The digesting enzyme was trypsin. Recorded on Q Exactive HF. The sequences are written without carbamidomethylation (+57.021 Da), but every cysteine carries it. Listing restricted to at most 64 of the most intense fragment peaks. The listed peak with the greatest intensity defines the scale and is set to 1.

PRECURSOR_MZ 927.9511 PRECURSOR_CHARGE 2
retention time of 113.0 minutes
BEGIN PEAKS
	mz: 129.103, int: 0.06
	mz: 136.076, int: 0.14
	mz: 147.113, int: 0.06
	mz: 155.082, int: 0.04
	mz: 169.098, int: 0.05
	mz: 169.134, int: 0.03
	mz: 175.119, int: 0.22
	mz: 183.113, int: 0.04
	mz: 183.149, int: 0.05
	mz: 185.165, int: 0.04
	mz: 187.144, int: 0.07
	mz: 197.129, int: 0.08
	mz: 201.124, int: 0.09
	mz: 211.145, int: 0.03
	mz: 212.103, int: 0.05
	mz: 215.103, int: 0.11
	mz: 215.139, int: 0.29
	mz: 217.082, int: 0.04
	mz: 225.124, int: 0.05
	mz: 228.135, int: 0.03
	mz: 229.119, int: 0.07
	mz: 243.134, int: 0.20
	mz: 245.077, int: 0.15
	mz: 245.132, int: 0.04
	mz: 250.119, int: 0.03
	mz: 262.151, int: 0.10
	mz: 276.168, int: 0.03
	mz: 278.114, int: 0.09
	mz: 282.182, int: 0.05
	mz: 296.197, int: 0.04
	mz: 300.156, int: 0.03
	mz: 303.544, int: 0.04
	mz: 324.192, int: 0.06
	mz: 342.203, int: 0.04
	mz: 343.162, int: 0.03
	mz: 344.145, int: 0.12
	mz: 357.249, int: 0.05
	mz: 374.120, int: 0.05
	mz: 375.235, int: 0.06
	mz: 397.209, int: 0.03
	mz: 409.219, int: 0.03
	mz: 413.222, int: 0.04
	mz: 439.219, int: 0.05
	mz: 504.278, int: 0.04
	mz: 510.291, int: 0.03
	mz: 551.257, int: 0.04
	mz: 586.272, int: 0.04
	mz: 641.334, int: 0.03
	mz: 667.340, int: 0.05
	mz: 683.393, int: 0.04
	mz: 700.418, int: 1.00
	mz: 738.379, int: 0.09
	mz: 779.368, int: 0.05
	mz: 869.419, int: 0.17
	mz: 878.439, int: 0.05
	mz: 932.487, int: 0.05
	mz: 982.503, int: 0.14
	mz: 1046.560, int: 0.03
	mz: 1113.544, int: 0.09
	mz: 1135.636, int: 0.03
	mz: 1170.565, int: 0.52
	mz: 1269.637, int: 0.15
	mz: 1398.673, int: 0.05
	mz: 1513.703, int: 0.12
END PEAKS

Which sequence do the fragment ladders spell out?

Since the precursor at m/z 927.9511 has charge 2+, its neutral mass is 1853.888 Da.

With water plus a proton (19.018) as the starting point, the y ladder from the C-terminus reads:
y1 175.119: +156.101 = R
y2 276.168: +101.049 = T
y3 375.235: +99.067 = V
y4 504.278: +129.043 = E
y5 667.340: +163.062 = Y
y6 738.379: +71.039 = A
y7 869.419: +131.040 = M
y8 982.503: +113.084 = L/I
y9 1113.544: +131.041 = M
y10 1170.565: +57.021 = G
y11 1269.637: +99.072 = V
y12 1398.673: +129.036 = E
y13 1513.703: +115.030 = D
Spacing between the final y ion and MH+: 341.19 = an open gap

From a start of one proton (1.007), the b ions read from the N-terminal end:
b2 243.134: +242.127 = a gap that fits E + L/I, or K + N (order open)
b3 342.203: +99.069 = V
b5 586.272: +244.069 = a gap that fits D + E, or M(+15.99) + P (order open)

So far the sequence reads {242.127}VDEVGMLMAYEVTR, with masses in place of the unread parts. Each L may be isoleucine.

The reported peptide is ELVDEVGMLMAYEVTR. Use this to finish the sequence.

EL accounts for the 242.127 gap (calc. 242.127).
Peptide mass: 1853.890 Da (calculated).

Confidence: secure, 99%
Peak labels: 1170.565: y10, 215.139: a2, 175.119: y1, 243.134: b2, 869.419: y7, 245.077: internal-DE, 1269.637: y11, 982.503: y8, 136.076: imm. Y, 344.145: internal-VDE, 1513.703: y13, 215.103: internal-VD, 738.379: y6, 1113.544: y9, 201.124: internal-VT, 229.119: internal-EV, 375.235: y3, 324.192: b3-H2O, 439.219: b4-H2O, 1398.673: y12, 667.340: y5, 225.124: b2-H2O, 245.132: internal-ML, 504.278: y4, 183.113: internal-VT-H2O, 342.203: b3, 586.272: b5, 217.082: internal-DE-CO, 276.168: y2